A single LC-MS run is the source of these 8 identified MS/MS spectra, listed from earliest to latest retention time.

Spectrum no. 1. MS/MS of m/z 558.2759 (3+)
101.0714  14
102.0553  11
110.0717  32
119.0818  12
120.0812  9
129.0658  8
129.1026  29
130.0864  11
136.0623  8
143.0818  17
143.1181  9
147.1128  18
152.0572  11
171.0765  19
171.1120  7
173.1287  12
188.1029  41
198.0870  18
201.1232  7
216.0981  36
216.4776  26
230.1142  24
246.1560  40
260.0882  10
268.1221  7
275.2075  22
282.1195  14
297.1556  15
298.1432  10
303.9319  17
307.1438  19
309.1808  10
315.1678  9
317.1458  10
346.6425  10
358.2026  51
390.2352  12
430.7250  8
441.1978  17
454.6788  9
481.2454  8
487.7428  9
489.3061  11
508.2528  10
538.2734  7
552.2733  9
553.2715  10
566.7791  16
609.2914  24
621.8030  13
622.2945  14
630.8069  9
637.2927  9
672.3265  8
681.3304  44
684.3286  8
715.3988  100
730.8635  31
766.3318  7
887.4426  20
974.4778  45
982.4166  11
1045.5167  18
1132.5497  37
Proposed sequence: HKITHGGETLYEC[+57.0215]K
Certainty: 0.85
Assignments:
102.0553	imm E
110.0717	imm H
129.1026	y1-H2O
130.0864	y1-NH3
147.1128	y1
307.1438	y2
309.1808	b5^2
430.7250	b8^2
481.2454	b9^2
552.2733	parent-H2O^3
982.4166	y8-NH3

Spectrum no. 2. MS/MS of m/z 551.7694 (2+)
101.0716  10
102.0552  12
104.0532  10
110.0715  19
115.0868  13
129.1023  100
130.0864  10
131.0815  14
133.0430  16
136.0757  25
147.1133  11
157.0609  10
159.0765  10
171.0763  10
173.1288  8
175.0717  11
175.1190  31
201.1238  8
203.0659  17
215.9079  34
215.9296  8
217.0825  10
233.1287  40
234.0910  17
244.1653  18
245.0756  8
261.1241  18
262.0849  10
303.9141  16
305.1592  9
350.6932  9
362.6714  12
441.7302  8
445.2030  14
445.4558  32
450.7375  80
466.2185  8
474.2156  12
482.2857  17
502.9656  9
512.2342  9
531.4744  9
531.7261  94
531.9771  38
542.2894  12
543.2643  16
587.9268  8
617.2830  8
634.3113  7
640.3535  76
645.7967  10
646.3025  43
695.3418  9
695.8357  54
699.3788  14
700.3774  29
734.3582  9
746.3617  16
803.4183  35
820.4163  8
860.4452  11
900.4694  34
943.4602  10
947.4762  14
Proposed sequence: SDPYSAGHLR
Certainty: 0.99
Assignments:
110.0715	imm H
136.0757	imm Y
175.0717	a2
175.1190	y1
203.0659	b2
441.7302	y8-H2O^2
450.7375	y8^2
482.2857	y4
640.3535	y6
803.4183	y7
900.4694	y8

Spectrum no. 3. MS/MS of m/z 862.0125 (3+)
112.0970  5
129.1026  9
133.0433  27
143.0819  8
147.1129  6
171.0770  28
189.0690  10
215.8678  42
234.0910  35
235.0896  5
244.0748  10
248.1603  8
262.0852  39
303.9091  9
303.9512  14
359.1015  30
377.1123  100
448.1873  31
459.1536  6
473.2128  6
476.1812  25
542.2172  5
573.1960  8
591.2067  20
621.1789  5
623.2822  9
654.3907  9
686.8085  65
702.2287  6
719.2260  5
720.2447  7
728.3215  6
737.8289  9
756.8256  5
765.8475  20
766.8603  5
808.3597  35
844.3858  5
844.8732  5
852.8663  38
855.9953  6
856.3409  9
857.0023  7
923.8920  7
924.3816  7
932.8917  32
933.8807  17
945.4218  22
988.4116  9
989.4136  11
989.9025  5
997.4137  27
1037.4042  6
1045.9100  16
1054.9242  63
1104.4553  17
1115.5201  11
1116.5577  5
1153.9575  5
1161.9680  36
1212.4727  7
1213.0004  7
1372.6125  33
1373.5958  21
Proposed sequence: C[+57.0215]TDVDEC[+57.0215]SSGTPC[+57.0215]GLHGQC[+57.0215]TNTK
Certainty: 0.99
Assignments:
129.1026	y1-H2O
133.0433	a1
147.1129	y1
234.0910	a2
244.0748	b2-H2O
248.1603	y2
262.0852	b2
359.1015	b3-H2O
377.1123	b3
448.1873	a4
473.2128	y8^2
476.1812	b4
573.1960	b5-H2O
591.2067	b5
623.2822	y5
686.8085	y12^2
720.2447	b6
728.3215	y13-H2O^2
765.8475	y14^2
808.3597	y7
852.8663	y16^2
856.3409	parent-NH3^3
923.8920	y17-H2O^2
924.3816	y17-NH3^2
932.8917	y17^2
945.4218	y8
988.4116	y18-H2O^2
997.4137	y18^2
1045.9100	y19-H2O^2
1054.9242	y19^2
1104.4553	y20^2
1115.5201	y10
1161.9680	y21^2
1372.6125	y12

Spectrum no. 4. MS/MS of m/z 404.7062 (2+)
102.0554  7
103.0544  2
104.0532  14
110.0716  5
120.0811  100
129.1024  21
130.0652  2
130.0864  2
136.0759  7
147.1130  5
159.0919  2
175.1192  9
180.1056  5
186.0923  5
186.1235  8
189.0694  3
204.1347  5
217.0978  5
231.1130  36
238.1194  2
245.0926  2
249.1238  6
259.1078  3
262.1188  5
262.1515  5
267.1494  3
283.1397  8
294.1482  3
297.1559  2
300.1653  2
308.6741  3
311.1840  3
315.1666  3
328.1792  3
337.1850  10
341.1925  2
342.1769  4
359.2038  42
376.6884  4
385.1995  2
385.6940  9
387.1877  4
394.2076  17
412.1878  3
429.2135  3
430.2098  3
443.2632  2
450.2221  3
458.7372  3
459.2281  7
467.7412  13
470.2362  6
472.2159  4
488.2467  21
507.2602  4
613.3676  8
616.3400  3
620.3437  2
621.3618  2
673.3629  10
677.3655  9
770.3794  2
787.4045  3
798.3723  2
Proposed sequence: MGINVM[+15.9949]K
Certainty: 0.90
Assignments:
104.0532	imm M
129.1024	y1-H2O
130.0864	y1-NH3
147.1130	y1
189.0694	b2
294.1482	y2
443.2632	y4-CH4SO
507.2602	y4
613.3676	y6-CH4SO
620.3437	y5
677.3655	y6
Apparently also in the isolation window: EFFNGKEPSR, 3+, precursor 404.20. Ions: y1 175.1192, y2 262.1515, y3 359.2038, y4 488.2467, y5 616.3400, y6 673.3629, y7 787.4045

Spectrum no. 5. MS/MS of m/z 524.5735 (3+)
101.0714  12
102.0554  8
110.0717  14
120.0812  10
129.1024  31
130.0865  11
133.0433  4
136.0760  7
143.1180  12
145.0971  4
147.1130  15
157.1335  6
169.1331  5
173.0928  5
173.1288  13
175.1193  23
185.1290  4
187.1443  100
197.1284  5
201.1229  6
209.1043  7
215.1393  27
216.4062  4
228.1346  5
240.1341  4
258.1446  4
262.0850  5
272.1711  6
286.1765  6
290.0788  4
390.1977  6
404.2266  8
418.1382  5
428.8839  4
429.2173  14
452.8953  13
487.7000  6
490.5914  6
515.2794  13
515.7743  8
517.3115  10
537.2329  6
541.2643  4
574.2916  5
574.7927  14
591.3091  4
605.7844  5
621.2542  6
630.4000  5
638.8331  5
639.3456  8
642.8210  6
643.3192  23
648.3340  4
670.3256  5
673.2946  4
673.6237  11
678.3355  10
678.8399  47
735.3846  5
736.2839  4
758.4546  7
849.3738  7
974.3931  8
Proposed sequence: LNEAAVGNC[+57.0215]AEHMR
Certainty: 0.90
Assignments:
102.0554	imm E
110.0717	imm H
133.0433	imm C(cam)
175.1193	y1
228.1346	b2
487.7000	y8^2
537.2329	y9^2
974.3931	y8

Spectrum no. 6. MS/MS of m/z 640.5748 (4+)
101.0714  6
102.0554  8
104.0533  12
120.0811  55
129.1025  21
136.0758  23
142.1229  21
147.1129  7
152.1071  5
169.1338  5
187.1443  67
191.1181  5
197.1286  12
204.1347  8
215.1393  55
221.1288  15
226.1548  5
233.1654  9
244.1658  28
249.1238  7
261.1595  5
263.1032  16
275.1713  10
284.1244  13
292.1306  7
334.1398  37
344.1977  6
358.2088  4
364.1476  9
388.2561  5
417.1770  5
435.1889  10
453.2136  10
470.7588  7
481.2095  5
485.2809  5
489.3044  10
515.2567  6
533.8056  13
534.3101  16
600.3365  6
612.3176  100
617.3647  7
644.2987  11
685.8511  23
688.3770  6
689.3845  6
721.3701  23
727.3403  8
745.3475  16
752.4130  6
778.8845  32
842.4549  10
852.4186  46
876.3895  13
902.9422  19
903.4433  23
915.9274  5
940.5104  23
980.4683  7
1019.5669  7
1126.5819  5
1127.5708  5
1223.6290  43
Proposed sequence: SRAEAETMYQIKYEELQTLAGK
Certainty: 0.90
Assignments:
101.0714	imm Q
102.0554	imm E
104.0533	imm M
129.1025	y1-H2O
136.0758	imm Y
147.1129	y1
204.1347	y2
249.1238	b5-H2O^2
275.1713	y3
388.2561	y4
489.3044	y5
515.2567	b5
600.3365	y6-NH3
617.3647	y6
644.2987	b6
688.3770	y12-NH3^2
727.3403	b7-H2O
745.3475	b7
752.4130	y13-NH3^2
842.4549	y14^2
876.3895	b8
Apparently also in the isolation window: ITFDAFPGEPDKELNPK, 3+, precursor 639.99. Ions: b2 215.1393, y2 244.1658, y3 358.2088, y8 940.5104, y10 1126.5819, y11 1223.6290

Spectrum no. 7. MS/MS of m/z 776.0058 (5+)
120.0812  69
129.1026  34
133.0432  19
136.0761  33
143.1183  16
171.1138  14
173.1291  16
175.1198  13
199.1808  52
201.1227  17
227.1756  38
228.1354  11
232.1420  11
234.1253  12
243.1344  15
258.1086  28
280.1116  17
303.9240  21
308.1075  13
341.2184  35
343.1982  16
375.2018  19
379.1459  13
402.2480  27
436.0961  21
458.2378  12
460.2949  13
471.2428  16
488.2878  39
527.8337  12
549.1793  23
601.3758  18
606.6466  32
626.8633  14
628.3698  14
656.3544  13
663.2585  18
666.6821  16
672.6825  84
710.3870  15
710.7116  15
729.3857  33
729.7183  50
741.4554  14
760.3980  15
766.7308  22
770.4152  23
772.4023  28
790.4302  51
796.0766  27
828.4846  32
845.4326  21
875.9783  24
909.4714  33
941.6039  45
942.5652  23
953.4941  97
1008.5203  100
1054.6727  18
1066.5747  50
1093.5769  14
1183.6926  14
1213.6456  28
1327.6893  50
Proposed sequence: TVLKGDTLLLEC[+57.0215]FAEGLPTPHIQWSKPGSELPEGR
Certainty: 0.90
Assignments:
120.0812	imm F
133.0432	imm C(cam)
173.1291	a2
175.1198	y1
201.1227	b2
232.1420	y2
258.1086	internal AEG
379.1459	internal C[+57.0215]FA
458.2378	y4
471.2428	y9^2
527.8337	b10^2
606.6466	y16^3
672.6825	y18^3
710.3870	y19^3
729.3857	y20^3
729.7183	y20^3 iso1
772.4023	y21^3
796.0766	y22^3
828.4846	b8
909.4714	y16^2
1008.5203	y18^2
1093.5769	y20^2
1183.6926	b11

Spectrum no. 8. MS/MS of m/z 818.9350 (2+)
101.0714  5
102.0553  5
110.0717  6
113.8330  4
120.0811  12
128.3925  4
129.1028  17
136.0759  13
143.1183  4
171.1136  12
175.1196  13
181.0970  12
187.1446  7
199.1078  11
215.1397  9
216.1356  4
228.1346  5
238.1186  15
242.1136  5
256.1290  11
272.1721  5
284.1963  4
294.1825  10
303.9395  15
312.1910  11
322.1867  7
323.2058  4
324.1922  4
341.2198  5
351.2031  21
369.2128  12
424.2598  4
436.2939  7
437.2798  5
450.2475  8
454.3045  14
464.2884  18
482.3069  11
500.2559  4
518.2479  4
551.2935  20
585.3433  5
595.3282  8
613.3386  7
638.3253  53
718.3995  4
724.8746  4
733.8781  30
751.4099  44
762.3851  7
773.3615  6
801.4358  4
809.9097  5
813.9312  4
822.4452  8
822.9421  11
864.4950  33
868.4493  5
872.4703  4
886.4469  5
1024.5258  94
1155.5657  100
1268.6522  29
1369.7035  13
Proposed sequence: LGPTLMC[+57.0215]LLSTQFR
Certainty: 0.99
Assignments:
101.0714	imm Q
120.0811	imm F
143.1183	a2
171.1136	b2
175.1196	y1
181.0970	internal PT-H2O
187.1446	internal TL-CO
199.1078	internal PT
215.1397	internal TL
238.1186	internal GPT-H2O
256.1290	internal GPT
294.1825	internal PTL-H2O
312.1910	internal PTL
322.1867	y2
341.2198	a4
351.2031	b4-H2O
369.2128	b4
450.2475	y3
464.2884	b5-H2O
518.2479	internal LMC[+57.0215]L
551.2935	y4
585.3433	a6
595.3282	b6-H2O
613.3386	b6
638.3253	y5
724.8746	y12-H2O^2
733.8781	y12^2
751.4099	y6
762.3851	y13^2
773.3615	b7
864.4950	y7
868.4493	b8-H2O
886.4469	b8
1024.5258	y8
1155.5657	y9
1268.6522	y10
1369.7035	y11

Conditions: The sample material stems from Mus musculus. Experimental condition: genotype: wild type; health: healthy. The proteins were cleaved with trypsin. Recorded with HCD fragmentation (instrument: Q Exactive HF-X).